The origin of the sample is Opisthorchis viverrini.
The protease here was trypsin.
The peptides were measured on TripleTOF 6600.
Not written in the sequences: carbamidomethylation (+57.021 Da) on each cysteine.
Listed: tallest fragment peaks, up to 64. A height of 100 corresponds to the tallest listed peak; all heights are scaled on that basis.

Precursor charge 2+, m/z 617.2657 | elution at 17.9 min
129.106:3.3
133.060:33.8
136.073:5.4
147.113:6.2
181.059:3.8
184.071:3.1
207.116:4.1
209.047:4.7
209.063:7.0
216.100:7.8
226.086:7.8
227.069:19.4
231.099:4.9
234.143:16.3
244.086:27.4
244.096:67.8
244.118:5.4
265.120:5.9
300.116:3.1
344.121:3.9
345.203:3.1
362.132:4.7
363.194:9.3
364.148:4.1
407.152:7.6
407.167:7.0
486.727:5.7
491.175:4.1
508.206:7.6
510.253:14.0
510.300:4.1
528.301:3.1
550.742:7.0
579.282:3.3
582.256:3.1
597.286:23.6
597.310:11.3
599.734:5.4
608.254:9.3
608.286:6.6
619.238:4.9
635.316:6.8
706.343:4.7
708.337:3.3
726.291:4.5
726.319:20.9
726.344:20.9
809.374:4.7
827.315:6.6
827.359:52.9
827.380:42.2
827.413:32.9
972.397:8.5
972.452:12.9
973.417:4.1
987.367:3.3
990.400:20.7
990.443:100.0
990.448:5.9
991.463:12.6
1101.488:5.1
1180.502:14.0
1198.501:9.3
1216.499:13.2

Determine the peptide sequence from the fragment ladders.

Precursor (2+) at m/z 617.2657: neutral mass 1232.517 Da.

The y series goes from the C-terminus, and its starting value is water plus a proton (19.018):
y1 147.113: +128.095 = K
y2 234.143: +87.030 = S
y3 363.194: +129.051 = E
y4 510.253: +147.059 = F
y5 597.286: +87.033 = S
y6 726.319: +129.033 = E
y7 827.380: +101.061 = T
y8 990.443: +163.063 = Y
Whole peptide (MH+) minus the last y ion: 243.08 = a gap that may be D + Q, or E + N, or G + W (this step gives no order)

b series from the N-terminal end, starting value H+ (1.007):
b2 244.096: +243.089 = a gap that may be D + Q, or E + N, or G + W (this step gives no order)
b3 407.152: +163.056 = Y
b4 508.206: +101.054 = T

What the steps support is <gap 243.089>YTESFESK; they leave the rest open.

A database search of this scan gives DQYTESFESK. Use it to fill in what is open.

DQ accounts for the 243.089 gap (calc. 243.086).
The whole peptide comes to 1232.520 Da, against 1232.517 measured.

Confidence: 99%
Explained peaks: [(147.11, "y(1)+"), (234.14, "y(2)+"), (363.19, "y(3)+"), (510.25, "y(4)+"), (597.29, "y(5)+"), (726.32, "y(6)+"), (827.38, "y(7)+"), (990.44, "y(8)+"), (244.10, "b(2)+"), (407.15, "b(3)+"), (508.21, "b(4)+"), (579.28, "y(5)-H2O+"), (809.37, "y(7)-H2O+"), (973.42, "y(8)-NH3+"), (486.73, "y(8)-H2O++"), (1101.49, "y(9)-NH3+"), (550.74, "y(9)-H2O++"), (226.09, "b(2)-H2O+"), (227.07, "b(2)-NH3+"), (491.18, "b(4)-NH3+"), (619.24, "b(5)-H2O+"), (216.10, "a(2)+"), (608.25, "p-H2O++"), (231.10, "internal TE"), (265.12, "internal YT"), (364.15, "internal ESF"), (136.07, "imm Y")]